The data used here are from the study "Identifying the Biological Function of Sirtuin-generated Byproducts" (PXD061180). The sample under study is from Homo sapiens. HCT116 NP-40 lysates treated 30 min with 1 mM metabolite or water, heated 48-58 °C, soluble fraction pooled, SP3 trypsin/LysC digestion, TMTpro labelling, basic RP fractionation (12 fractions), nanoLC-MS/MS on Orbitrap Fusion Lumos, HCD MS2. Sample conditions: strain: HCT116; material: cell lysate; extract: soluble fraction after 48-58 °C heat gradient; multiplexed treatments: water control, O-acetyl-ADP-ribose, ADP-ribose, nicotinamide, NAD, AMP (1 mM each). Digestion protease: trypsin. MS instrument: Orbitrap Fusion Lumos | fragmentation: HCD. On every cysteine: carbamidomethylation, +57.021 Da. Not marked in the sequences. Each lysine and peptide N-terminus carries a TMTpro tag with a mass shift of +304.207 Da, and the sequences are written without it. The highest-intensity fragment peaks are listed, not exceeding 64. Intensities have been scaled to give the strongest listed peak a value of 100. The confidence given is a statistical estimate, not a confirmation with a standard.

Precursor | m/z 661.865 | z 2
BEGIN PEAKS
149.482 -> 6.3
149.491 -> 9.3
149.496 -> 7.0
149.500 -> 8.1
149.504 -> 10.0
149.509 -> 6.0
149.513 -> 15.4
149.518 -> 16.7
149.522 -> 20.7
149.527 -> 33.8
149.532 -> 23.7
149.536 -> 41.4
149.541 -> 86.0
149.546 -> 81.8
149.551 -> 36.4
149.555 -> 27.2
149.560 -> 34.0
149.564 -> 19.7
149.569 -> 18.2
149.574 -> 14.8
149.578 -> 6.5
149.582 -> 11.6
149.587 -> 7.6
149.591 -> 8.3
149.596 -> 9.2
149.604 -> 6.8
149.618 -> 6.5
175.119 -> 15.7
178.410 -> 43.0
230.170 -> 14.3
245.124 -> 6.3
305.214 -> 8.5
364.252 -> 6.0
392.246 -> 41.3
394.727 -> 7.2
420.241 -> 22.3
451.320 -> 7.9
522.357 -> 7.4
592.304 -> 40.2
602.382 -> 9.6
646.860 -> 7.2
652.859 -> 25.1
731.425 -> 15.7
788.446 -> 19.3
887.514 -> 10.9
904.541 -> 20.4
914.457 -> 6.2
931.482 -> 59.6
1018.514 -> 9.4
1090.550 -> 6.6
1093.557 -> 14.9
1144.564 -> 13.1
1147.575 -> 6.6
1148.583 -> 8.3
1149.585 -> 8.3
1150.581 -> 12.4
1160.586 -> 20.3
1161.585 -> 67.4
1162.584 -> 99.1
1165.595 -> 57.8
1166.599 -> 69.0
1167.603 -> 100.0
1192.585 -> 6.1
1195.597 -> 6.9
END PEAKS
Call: SPLEGVSSSR
Chance of being right: 0.99
Other contenders: none
Elemental formula: C49[13C]7H96N14[15N]2O20
Explained intensity: 18%
From protein: Deoxyguanosine kinase, mitochondrial (DGUOK, Q16854)
Taxon: Homo sapiens
Neutral mass: 1321.715 Da
Stretches of unproven order: P2-L3
Peak annotations:
y1 175.119
y6 592.304
y9 931.482
b1 392.246
b3 602.382
b4 731.425
b5 788.446
b6 887.514
y2-NH3 245.124
y9-NH3 914.457
a1 364.252
p-H2O++ 652.859
intact tag 305.214